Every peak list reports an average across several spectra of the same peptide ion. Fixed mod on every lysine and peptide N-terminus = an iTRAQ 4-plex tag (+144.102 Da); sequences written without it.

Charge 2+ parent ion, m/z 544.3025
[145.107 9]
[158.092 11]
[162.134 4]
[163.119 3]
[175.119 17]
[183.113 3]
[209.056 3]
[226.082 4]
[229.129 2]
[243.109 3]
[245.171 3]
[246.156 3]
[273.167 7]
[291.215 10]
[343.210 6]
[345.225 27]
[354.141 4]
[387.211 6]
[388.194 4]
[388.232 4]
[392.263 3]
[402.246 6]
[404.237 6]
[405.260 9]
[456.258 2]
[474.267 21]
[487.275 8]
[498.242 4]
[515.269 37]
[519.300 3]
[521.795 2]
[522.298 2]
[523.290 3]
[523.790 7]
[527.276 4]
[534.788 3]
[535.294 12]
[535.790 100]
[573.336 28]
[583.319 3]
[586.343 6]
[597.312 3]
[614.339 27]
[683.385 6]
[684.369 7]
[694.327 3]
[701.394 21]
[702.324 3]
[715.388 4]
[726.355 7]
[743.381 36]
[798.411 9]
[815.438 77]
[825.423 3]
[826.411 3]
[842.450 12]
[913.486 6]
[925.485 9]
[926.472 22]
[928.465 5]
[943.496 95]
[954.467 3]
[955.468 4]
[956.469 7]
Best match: QNQVEVAR
Chance of being right: 0.99
Modified residues: only the fixed ones
Elemental formula: C42[13C]3H78N15[15N]O15
Calculated monoisotopic mass: 1086.5904 Da
Bond coverage: 7 of 7
Order taken from the database: none
Assigned peaks:
cleaved tag	145.107
y1-NH3	158.092
y1	175.119
y2-NH3	229.129
internal NQ	243.109
a1	245.171
y2	246.156
b1	273.167
y3	345.225
b2	387.211
y4-H2O	456.258
y4	474.267
a3	487.275
b3-NH3	498.242
b3	515.269
parent-H2O++	535.294
parent-NH3++	535.790
y5	573.336
a4	586.343
b4-NH3	597.312
b4	614.339
y6-H2O	683.385
y6-NH3	684.369
y6	701.394
a5	715.388
b5-NH3	726.355
b5	743.381
y7-NH3	798.411
y7	815.438
b6-NH3	825.423
b6	842.450
b7	913.486

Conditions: Organism(s): Plasmodium falciparum. Ions fragmented via HCD.